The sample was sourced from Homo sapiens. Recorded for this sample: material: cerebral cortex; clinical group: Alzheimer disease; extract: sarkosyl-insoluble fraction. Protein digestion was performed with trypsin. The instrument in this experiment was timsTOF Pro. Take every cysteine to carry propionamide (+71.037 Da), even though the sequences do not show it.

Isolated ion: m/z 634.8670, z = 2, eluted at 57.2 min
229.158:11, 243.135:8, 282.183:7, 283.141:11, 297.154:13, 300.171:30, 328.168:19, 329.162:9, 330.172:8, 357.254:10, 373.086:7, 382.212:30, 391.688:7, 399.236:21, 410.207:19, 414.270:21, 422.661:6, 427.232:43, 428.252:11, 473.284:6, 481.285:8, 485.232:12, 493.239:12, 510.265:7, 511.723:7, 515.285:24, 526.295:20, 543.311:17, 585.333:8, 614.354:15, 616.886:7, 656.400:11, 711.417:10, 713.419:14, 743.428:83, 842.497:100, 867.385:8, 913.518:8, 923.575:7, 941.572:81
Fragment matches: {"y2 +PL": 229.158, "y3 +K": 357.254, "y4 +G": 414.270, "y5 +E": 543.311, "y6 +L": 656.400, "y7 +S": 743.428, "y8 +V": 842.497, "y9 +V": 941.572, "b4": 328.168, "b5 +V": 427.232, "b6 +V": 526.295, "b5-17": 410.207, "a4": 300.171, "a5": 399.236, "int(LE)": 243.135, "int(LEGK)": 428.252}
Peptide: GGNVVVSLEGKPL, 0.99
Modified residues: none
Chemical formula: C56H97N15O18
Precursor error: +4.6 ppm
Protein match: Cofilin-2 (CFL2, Q9Y281)
Peptide ends: one end was not made by the enzyme
Order not shown by the fragments: G1-V4, P12-L13